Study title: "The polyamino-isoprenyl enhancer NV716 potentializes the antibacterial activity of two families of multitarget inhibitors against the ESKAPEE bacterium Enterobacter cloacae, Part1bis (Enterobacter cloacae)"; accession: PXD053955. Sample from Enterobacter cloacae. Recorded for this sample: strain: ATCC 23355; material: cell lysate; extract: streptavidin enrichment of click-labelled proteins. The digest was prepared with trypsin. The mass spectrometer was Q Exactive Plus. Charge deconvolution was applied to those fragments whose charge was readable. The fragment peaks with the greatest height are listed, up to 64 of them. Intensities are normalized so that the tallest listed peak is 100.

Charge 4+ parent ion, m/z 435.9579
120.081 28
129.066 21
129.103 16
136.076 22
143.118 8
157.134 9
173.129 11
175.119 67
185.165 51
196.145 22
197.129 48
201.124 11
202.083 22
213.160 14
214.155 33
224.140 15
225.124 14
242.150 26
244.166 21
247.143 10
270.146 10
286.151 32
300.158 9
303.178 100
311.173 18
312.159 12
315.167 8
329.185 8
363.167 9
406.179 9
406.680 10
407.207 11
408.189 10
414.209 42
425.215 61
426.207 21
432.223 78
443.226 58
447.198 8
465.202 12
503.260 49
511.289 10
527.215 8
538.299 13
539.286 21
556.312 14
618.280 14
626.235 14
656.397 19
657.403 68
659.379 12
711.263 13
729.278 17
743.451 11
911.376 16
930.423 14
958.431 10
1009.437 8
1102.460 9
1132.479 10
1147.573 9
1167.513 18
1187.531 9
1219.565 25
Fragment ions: 173.13 internal IS-CO | 175.12 y1 | 201.12 internal IS | 202.08 internal SN | 214.16 a2 | 224.14 b2-H2O | 225.12 b2-NH3 | 242.15 b2 | 286.15 y2-NH3 | 303.18 y2 | 311.17 b3-H2O | 312.16 b3-NH3 | 315.17 internal ISN | 329.19 b3 | 414.21 y3-H2O | 425.22 b4-H2O | 426.21 b4-NH3 | 432.22 y3 | 443.23 b4 | 465.20 y8²⁺ | 503.26 y4 | 538.30 b5-H2O | 539.29 b5-NH3 | 556.31 b5 | 711.26 y6-H2O | 729.28 y6 | 911.38 y8-H2O | 1167.51 y10-H2O
Proposed sequence: QISNLQQSISDAEQR and an aluminium ion in place of three protons (+23.958 Da), position not fixed by the fragments (90%)
Organism: Homo sapiens